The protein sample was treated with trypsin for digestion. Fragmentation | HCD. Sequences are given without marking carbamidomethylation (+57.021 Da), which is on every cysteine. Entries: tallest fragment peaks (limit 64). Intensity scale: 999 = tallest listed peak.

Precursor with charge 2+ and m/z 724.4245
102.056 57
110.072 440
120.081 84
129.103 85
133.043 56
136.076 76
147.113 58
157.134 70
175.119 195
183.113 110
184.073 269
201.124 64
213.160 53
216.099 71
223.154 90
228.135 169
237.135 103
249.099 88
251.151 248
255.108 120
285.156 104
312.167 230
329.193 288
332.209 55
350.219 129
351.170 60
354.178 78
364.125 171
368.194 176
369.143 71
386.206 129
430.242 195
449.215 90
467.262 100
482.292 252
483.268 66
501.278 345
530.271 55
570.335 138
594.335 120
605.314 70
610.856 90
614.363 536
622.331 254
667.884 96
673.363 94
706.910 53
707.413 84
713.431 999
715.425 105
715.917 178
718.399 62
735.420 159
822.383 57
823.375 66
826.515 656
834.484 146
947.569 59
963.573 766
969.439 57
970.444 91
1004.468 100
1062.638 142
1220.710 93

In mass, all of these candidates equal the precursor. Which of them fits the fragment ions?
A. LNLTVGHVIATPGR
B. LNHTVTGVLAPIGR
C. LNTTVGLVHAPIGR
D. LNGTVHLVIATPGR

Answer D: LNGTVHLVIATPGR. b and y ions matched in the spectrum: 13 for A, 5 for B, 5 for C and 20 for D.

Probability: 99%
What each peak is: 713.431: y7 | 963.573: y9 | 826.515: y8 | 614.363: y6 | 110.072: imm(H) | 501.278: y5 | 329.193: y3 | 622.331: b6 | 482.292: y9 2+ | 251.151: int HL | 312.167: y3-NH3 | 175.119: y1 | 430.242: y4 | 368.194: b4-H2O | 228.135: b2 | 735.420: b7 | 834.484: b8 | 1062.638: y10 | 386.206: b4 | 350.219: int VHL | 594.335: a6 | 183.113: int TV-H2O | 715.425: p-H2O 2+ | 285.156: b3 | 237.135: int VH | 467.262: b5-H2O | 667.884: y13 2+ | 1220.710: y12 | 223.154: int HL-CO | 610.856: y12 2+ | 483.268: y5-H2O | 201.124: int TV | 947.569: b9 | 213.160: int LV